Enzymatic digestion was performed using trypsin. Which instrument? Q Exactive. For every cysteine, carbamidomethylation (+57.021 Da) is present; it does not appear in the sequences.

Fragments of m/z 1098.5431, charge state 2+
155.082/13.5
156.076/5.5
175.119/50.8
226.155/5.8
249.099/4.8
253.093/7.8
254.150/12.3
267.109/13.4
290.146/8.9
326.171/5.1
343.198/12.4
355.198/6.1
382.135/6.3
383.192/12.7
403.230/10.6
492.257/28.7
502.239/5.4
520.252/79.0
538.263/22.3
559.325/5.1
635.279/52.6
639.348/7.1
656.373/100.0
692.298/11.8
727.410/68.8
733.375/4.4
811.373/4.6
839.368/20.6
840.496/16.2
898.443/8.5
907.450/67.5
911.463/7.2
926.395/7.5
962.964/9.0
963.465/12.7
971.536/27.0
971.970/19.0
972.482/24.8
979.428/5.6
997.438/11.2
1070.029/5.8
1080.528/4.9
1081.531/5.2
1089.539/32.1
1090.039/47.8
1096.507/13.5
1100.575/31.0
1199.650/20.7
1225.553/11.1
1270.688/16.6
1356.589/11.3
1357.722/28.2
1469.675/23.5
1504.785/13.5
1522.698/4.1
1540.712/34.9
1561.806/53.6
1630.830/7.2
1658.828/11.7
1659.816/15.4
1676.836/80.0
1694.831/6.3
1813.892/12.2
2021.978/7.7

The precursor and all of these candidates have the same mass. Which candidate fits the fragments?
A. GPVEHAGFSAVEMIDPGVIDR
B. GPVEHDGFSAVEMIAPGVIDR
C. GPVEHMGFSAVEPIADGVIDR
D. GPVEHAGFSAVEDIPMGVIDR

GPVEHDGFSAVEMIAPGVIDR, candidate B.

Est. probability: 99%
Identified fragments:
* 155.082 = b2
* 175.119 = y1
* 226.155 = a3
* 249.099 = internal EH-H2O
* 253.093 = internal HD
* 254.150 = b3
* 267.109 = internal EH
* 290.146 = y2
* 326.171 = internal PVE
* 355.198 = a4
* 382.135 = internal EHD
* 383.192 = b4
* 403.230 = y3
* 492.257 = a5
* 502.239 = b5-H2O
* 520.252 = b5
* 559.325 = y5
* 635.279 = b6
* 639.348 = y6-NH3
* 656.373 = y6
* 692.298 = b7
* 727.410 = y7
* 811.373 = a8
* 839.368 = b8
* 840.496 = y8
* 898.443 = y17-H2O++
* 907.450 = y17++
* 926.395 = b9
* 962.964 = y18-H2O++
* 963.465 = y18-NH3++
* 971.536 = y9
* 971.970 = y18++
* 972.482 = y18++ iso1
* 979.428 = b10-H2O
* 997.438 = b10
* 1070.029 = y20++
* 1089.539 = parent-H2O++
* 1090.039 = parent-NH3++
* 1096.507 = b11
* 1100.575 = y10
* 1199.650 = y11
* 1225.553 = b12
* 1270.688 = y12
* 1356.589 = b13
* 1357.722 = y13
* 1469.675 = b14
* 1504.785 = y14
* 1522.698 = b15-H2O
* 1540.712 = b15
* 1561.806 = y15
* 1658.828 = y16-H2O
* 1659.816 = y16-NH3
* 1676.836 = y16
* 1813.892 = y17
* 2021.978 = b20